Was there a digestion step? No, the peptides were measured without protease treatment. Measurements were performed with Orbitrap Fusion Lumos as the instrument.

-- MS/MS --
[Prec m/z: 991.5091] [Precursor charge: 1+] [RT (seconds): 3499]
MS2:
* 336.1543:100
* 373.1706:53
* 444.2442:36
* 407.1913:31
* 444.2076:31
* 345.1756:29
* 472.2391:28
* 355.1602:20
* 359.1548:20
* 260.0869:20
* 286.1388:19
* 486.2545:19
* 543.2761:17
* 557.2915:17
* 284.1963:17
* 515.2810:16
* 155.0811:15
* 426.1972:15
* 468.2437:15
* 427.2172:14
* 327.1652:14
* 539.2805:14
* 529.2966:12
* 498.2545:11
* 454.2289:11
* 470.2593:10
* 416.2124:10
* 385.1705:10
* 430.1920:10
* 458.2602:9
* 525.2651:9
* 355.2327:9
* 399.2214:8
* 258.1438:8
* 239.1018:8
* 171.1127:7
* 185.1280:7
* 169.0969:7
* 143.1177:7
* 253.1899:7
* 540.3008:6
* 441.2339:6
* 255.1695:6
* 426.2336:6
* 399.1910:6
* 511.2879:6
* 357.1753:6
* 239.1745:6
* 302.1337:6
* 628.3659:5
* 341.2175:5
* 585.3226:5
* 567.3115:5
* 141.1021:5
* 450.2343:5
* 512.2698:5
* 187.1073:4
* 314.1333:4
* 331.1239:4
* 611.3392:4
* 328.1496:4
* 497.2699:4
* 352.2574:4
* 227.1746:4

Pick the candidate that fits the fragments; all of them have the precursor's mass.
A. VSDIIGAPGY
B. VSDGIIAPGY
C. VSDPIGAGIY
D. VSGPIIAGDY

VSDGIIAPGY, candidate B. b and y ions matched in the spectrum: 6 for A, 8 for B, 4 for C and 1 for D.

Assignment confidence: 99%
Assigned peaks: 336.1543 [y3], 373.1706 [internal-SDGI], 444.2442 [a5], 407.1913 [y4], 472.2391 [b5], 359.1548 [b4], 260.0869 [internal-SDG], 286.1388 [internal-DGI], 284.1963 [internal-GII], 454.2289 [b5-H2O], 355.2327 [internal-GIIA], 399.2214 [internal-DGII], 239.1018 [y2], 302.1337 [b3], 585.3226 [b6], 567.3115 [b6-H2O], 187.1073 [b2]